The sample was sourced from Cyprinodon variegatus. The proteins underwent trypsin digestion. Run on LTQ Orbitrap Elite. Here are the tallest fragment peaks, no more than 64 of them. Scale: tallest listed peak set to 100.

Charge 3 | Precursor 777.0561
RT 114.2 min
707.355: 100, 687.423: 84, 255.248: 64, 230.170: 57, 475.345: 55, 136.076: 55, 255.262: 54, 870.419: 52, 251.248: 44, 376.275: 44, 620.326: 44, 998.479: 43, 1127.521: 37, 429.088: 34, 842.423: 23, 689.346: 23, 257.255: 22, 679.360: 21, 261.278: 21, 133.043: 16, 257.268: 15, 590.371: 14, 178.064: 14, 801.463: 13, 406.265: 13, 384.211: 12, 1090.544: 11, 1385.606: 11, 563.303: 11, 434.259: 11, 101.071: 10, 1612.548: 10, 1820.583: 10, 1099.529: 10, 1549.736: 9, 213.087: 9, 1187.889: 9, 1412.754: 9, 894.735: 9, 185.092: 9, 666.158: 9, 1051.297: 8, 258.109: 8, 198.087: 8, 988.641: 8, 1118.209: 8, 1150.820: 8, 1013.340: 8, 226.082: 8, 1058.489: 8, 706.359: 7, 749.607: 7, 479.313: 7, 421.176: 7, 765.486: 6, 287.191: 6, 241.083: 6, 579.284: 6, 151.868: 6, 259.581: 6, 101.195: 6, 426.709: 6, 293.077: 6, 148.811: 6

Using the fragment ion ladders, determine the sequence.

Taking the precursor at m/z 777.0561 with its charge of 3+, we get a neutral mass of 2328.146 Da.

With water plus a proton (19.018) as the starting point, the y ladder from the C-terminus reads:
y1 376.275: +357.257 = K(+229.16)
y2 475.345: +99.070 = V
y3 590.371: +115.026 = D
y4 687.423: +97.052 = P
y5 801.463: +114.040 = N
Step from the last y ion to MH+: 1527.69 = an unresolved gap

b series, N-terminal residue first, counted from a proton (1.007):
b1 287.191: +286.184 = G with the terminal +229.16
b2 434.259: +147.068 = F
b3 563.303: +129.044 = E
b4 620.326: +57.023 = G
b5 707.355: +87.029 = S
b6 870.419: +163.064 = Y
b7 998.479: +128.060 = Q
b8 1127.521: +129.042 = E

Across the two ladders, b 1127.521 to the complement of y 801.463: 401.18 = an unresolved gap

These singly charged ions give only part of the sequence: (tmt)-GFEGSYQE(401.18 Da)NPDVK(tmt).

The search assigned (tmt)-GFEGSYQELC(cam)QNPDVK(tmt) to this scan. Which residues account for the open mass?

401.18 = LC(cam)Q (calculated 401.173)
Whole peptide: calculated 2328.146 Da, measured 2328.146.

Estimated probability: 99%
Fragment assignments: 101.071 = Imm-Q, 133.043 = Imm-C(cam), 136.076 = Imm-Y, 185.092 = int. PD-CO, 213.087 = int. PD, 230.170 = intact tag, 258.109 = int. QE, 287.191 = b1+, 376.275 = y1+, 406.265 = a2+, 434.259 = b2+, 475.345 = y2+, 563.303 = b3+, 590.371 = y3+, 620.326 = b4+, 679.360 = a5+, 687.423 = y4+, 689.346 = b5-H2O+, 707.355 = b5+, 801.463 = y5+, 842.423 = a6+, 870.419 = b6+, 998.479 = b7+, 1099.529 = a8+, 1127.521 = b8+